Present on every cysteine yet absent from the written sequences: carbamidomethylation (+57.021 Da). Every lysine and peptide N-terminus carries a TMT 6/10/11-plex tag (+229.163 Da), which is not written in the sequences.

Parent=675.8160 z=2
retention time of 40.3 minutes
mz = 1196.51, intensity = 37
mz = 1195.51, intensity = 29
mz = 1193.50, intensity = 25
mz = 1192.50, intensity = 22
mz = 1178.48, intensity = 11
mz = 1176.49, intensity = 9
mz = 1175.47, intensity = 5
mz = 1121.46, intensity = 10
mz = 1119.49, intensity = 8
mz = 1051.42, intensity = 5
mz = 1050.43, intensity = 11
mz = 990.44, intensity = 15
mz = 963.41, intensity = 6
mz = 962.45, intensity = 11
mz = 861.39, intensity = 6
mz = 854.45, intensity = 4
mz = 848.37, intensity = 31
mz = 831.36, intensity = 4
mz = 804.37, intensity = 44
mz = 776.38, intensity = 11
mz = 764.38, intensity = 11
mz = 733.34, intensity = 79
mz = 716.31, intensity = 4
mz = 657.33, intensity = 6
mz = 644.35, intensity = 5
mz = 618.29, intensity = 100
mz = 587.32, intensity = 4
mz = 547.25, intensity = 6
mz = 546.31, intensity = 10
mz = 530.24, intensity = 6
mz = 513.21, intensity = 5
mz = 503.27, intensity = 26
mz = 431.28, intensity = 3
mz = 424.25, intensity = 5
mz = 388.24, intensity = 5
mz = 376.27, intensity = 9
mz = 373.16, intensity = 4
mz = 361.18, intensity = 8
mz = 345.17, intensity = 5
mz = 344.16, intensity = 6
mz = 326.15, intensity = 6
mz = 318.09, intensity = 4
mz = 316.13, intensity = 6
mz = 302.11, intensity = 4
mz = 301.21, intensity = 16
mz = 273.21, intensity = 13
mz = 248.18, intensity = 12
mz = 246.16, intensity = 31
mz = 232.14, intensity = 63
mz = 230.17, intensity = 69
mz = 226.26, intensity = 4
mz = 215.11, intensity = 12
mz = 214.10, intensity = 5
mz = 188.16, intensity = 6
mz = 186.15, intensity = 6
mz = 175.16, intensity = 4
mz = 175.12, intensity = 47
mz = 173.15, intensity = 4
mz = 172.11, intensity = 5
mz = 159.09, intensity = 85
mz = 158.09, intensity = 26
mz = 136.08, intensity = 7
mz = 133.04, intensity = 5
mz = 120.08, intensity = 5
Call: ASDDWWEGR - almost certain, 99%
Formula: C57[13C]4H84N15[15N]O19
Calculated mass: 1349.6203 Da
Precursor error: -2.1 ppm
Backbone bonds with an ion: 8 of 8
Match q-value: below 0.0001
Protein match: SLIT-ROBO Rho GTPase-activating protein 2 (SRGAP2, O75044)
Residues: 761-769
Species: Homo sapiens
Ion assignments:
  158.09 y1-NH3+
  159.09 Imm-W
  175.12 y1+
  215.11 y2-NH3+
  230.17 cleaved tag
  232.14 y2+
  273.21 a1+
  301.21 b1+
  302.11 int(DW)
  316.13 int(WE)
  318.09 int(SDD)
  344.16 y3-NH3+
  361.18 y3+
  388.24 b2+
  503.27 b3+
  530.24 y4-NH3+
  618.29 b4+
  716.31 y5-NH3+
  733.34 y5+
  776.38 a5+
  804.37 b5+
  848.37 y6+
  962.45 a6+
  990.44 b6+
  1050.43 y8+
  1119.49 b7+

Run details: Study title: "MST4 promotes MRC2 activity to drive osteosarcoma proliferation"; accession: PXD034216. The sample comes from Homo sapiens. Conditions of this sample: strain: SaOS-2; material: osteosarcoma cells; tmt mix: MST4 overexpression and empty vector control, three replicates each. The proteins had been digested by trypsin. The peptide ions were fragmented by HCD; the mass spectrometer was Orbitrap Fusion.